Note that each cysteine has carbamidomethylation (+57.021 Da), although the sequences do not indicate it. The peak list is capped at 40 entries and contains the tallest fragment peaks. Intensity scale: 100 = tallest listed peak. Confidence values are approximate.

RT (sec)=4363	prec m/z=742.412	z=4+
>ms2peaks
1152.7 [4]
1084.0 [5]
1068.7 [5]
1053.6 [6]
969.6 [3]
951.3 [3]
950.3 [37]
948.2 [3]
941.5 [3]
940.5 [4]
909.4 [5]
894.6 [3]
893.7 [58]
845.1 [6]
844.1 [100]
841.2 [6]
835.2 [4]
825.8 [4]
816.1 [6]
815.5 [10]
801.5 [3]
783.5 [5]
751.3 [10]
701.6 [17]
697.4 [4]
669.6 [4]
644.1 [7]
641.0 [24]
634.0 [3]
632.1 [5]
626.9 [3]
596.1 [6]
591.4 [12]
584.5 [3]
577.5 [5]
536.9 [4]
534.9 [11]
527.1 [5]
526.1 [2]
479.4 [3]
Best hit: KIPTGAEASNVLVGEVDTLDRPIVAFVR
How sure: 0.99
Next best: none close
Modifications: none; Formula: C132H220N36O41; Share of listed intensity explained: 74%; Cleavages seen: 11 of 27; Source protein: Electroneutral sodium bicarbonate exchanger 1 (Slc4a8, Q8JZR6); Location: 291-318; Neutral mass: 2965.619 Da
What each peak is: 591.4 [y5] | 801.5 [y7] | 701.6 [y12(2+)] | 815.5 [y14(2+)] | 844.1 [y15(2+)] | 893.7 [y16(2+)] | 950.3 [y17(2+)] | 697.4 [b7] | 969.6 [b10] | 1068.7 [b11] | 534.9 [b11(2+)] | 641.0 [b13(2+)] | 841.2 [b17(2+)] | 948.2 [b19(2+)] | 751.3 [y13(2+) or b8-NH3]

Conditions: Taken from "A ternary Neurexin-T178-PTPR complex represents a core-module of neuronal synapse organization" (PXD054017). Species listed for the study: Mus musculus and Rattus norvegicus. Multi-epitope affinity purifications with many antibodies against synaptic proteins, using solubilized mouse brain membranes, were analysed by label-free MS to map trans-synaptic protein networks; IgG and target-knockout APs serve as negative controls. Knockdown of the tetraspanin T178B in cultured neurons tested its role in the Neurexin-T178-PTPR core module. Protease: trypsin. Fragmentation mode: CID. Fragment m/z values are accurate only to about 0.5.